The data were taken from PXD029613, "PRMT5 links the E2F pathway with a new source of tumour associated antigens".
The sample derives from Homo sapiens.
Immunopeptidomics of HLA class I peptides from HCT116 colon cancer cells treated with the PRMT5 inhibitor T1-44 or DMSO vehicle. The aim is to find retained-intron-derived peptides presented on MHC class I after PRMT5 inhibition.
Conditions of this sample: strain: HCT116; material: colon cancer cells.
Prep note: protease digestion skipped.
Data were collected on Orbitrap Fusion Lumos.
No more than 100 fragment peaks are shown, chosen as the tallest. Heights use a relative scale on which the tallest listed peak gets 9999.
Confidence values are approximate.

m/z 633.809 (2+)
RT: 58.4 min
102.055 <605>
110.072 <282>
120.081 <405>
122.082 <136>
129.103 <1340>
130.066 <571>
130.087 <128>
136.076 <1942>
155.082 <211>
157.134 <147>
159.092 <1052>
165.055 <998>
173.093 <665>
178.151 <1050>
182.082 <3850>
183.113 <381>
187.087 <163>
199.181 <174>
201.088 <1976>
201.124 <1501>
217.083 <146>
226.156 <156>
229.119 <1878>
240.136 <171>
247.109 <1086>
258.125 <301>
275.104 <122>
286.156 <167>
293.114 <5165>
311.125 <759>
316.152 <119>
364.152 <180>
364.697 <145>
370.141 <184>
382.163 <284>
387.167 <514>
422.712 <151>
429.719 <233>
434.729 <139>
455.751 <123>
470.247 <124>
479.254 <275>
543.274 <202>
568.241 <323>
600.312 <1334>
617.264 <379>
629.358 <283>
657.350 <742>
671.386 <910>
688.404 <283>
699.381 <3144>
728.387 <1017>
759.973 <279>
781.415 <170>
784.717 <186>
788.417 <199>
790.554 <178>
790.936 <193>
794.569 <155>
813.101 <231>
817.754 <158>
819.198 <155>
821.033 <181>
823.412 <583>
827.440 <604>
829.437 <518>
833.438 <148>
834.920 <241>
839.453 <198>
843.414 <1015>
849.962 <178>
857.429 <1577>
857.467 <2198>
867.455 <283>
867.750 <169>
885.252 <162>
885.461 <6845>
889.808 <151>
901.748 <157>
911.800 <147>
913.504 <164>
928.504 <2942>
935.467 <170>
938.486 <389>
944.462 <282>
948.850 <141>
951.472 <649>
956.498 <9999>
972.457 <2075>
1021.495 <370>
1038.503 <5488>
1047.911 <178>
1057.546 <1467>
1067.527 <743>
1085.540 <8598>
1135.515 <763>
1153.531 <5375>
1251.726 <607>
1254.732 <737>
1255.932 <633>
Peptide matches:
1. IDSQRVWAEY, 99%
Theoretical neutral mass: 1265.6041 Da
Cleavages seen: 9 of 9
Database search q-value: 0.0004
Protein: Pre-mRNA-processing-splicing factor 8 (PRPF8, Q6P2Q9)
Species: Homo sapiens
Observed mass: 1265.603 Da
Ions assigned: 102.055 immonium E, 136.076 immonium Y, 159.092 immonium W, 173.093 int. AE-CO, 182.082 y1, 201.088 int. AE, 201.124 a2, 229.119 b2, 258.125 int. WA, 286.156 int. VW, 293.114 y2-H2O, 311.125 y2, 316.152 b3, 364.152 y3-H2O, 382.163 y3, 387.167 int. WAE, 543.274 b9++, 568.241 y4, 600.312 b5, 671.386 a6, 699.381 b6, 823.412 y6, 857.467 a7, 867.455 b7-H2O, 885.461 b7, 928.504 a8, 938.486 b8-H2O, 951.472 y7, 956.498 b8, 1038.503 y8, 1057.546 a9, 1067.527 b9-H2O, 1085.540 b9, 1135.515 y9-H2O, 1153.531 y9